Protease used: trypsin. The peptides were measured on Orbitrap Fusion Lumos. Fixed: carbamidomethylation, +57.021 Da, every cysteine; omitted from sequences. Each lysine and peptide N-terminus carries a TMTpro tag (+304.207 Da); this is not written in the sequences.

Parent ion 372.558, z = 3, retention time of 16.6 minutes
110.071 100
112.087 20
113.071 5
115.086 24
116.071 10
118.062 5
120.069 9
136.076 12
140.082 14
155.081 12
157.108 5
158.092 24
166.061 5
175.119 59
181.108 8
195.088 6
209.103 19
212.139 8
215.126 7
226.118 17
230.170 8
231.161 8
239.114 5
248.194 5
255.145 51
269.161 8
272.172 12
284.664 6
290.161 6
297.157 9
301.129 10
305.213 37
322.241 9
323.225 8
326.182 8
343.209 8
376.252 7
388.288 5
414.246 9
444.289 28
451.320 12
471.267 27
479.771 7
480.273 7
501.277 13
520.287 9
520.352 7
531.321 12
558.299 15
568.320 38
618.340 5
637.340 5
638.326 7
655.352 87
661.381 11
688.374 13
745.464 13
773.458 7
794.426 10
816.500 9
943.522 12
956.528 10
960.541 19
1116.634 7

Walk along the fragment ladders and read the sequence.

The neutral mass is 1114.652 Da for the 3+ precursor at m/z 372.558.

From the C-terminus, the y series, with water plus one proton (19.018) as its origin:
y1 175.119: +156.101 = R
y2 272.172: +97.053 = P
y3 343.209: +71.037 = A
y4 414.246: +71.037 = A
y5 471.267: +57.021 = G
y6 568.320: +97.053 = P
y7 655.352: +87.032 = S
Gap from the last y ion to MH+: 460.31 = R with the terminal +304.21

The peptide assignment is RSPGAAPR, for which the calculated mass is 1114.653 Da.

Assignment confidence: confident
Peak annotations: y1 at 175.119; y2 at 272.172; y3 at 343.209; y4 at 414.246; y5 at 471.267; y6 at 568.320; y6^2+ at 284.664; y7 at 655.352; b1^2+ at 231.161; b5 at 773.458; y1-18 at 157.108; y1-17 at 158.092; y2-17 at 255.145; y3-17 at 326.182; y7-18 at 637.340; y7-17 at 638.326; b2-17 at 531.321; a2 at 520.352; a5 at 745.464; internal-PGA at 226.118; internal-PGAA at 297.157; R-17 immonium at 112.087; cleaved tag at 305.213